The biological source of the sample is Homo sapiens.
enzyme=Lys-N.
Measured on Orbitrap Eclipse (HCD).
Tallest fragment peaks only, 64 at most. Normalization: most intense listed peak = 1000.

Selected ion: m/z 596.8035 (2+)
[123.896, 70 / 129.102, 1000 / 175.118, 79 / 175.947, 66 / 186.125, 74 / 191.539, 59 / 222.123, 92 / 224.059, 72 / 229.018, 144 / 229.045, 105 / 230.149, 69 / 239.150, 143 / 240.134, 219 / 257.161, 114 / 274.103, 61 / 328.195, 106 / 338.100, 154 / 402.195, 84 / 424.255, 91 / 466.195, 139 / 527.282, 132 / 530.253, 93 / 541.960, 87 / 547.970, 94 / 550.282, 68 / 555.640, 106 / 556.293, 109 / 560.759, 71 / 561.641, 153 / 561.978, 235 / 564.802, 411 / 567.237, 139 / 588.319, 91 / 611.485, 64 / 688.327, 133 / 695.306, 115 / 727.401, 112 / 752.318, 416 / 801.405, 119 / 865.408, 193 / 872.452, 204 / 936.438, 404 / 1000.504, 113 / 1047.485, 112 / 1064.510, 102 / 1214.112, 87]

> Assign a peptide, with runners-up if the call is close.
1. KQALGGATKDM[Oxidation]G, high

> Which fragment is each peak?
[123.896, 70 ? / 129.102, 1000 ? / 175.118, 79 ? / 175.947, 66 ? / 186.125, 74 ? / 191.539, 59 ? / 222.123, 92 ? / 224.059, 72 ? / 229.018, 144 ? / 229.045, 105 ? / 230.149, 69 ? / 239.150, 143 b2-H2O / 240.134, 219 b2-NH3 / 257.161, 114 b2 / 274.103, 61 y3-CH4SO / 328.195, 106 b3 / 338.100, 154 y3 / 402.195, 84 y4-CH4SO / 424.255, 91 b4-NH3 / 466.195, 139 y4 / 527.282, 132 ? / 530.253, 93 ? / 541.960, 87 ? / 547.970, 94 ? / 550.282, 68 b11-H2O^2 / 555.640, 106 ? / 556.293, 109 ? / 560.759, 71 ? / 561.641, 153 ? / 561.978, 235 ? / 564.802, 411 prec-CH4SO^2 / 567.237, 139 y5 / 588.319, 91 ? / 611.485, 64 ? / 688.327, 133 y8-CH4SO / 695.306, 115 y7 / 727.401, 112 b8 / 752.318, 416 y8 / 801.405, 119 y9-CH4SO / 865.408, 193 y9 / 872.452, 204 ? / 936.438, 404 y10 / 1000.504, 113 y11-CH4SO / 1047.485, 112 y11-NH3 / 1064.510, 102 y11 / 1214.112, 87 ?]

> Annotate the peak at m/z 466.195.
At m/z 466.195 the ion is y4, which denotes the last 4 residues (KDMG), charge 1+.

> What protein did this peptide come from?
Complexin-1 (CPLX1, O14810), residues 6 to 17 (shared; other genes: 1).